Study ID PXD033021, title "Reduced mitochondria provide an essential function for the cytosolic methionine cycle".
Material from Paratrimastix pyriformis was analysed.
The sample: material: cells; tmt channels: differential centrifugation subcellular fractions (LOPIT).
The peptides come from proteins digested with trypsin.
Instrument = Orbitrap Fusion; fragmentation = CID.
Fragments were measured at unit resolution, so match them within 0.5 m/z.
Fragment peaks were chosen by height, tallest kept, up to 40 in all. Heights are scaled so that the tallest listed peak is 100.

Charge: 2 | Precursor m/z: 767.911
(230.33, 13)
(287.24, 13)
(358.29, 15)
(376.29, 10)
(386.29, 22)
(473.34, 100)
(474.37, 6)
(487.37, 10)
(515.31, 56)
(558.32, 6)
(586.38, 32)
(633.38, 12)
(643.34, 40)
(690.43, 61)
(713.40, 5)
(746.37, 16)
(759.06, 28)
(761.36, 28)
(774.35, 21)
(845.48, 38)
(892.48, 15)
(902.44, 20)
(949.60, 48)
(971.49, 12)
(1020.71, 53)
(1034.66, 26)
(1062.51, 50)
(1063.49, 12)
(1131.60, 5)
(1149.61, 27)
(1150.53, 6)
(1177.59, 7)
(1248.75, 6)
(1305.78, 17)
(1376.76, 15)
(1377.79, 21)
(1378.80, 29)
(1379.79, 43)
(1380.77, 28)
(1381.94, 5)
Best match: (tmt)-GVEAGMAGC(cam)PK(tmt)
Reliability: near certain
Alternatives: none
Chemical formula: C59[13C]8H113N15[15N]2O19S2
Monoisotopic mass: 1533.8049 Da
Explained intensity: 75%
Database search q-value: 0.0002
Precursor neutral mass: 1533.807 Da
Fragment ions: 287.24 is b1, 358.29 is a2 or y1-H2O, 376.29 is y1, 386.29 is b2, 473.34 is y2, 474.37 is y2 13C, 487.37 is a3, 515.31 is b3, 558.32 is a4, 586.38 is b4, 633.38 is y3, 643.34 is b5, 690.43 is y4, 759.06 is prec-H2O(2+), 761.36 is y5, 774.35 is b6, 845.48 is b7, 892.48 is y6, 902.44 is b8, 949.60 is y7, 1020.71 is y8, 1062.51 is b9, 1063.49 is b9 13C, 1149.61 is y9, 1150.53 is y9 13C, 1248.75 is y10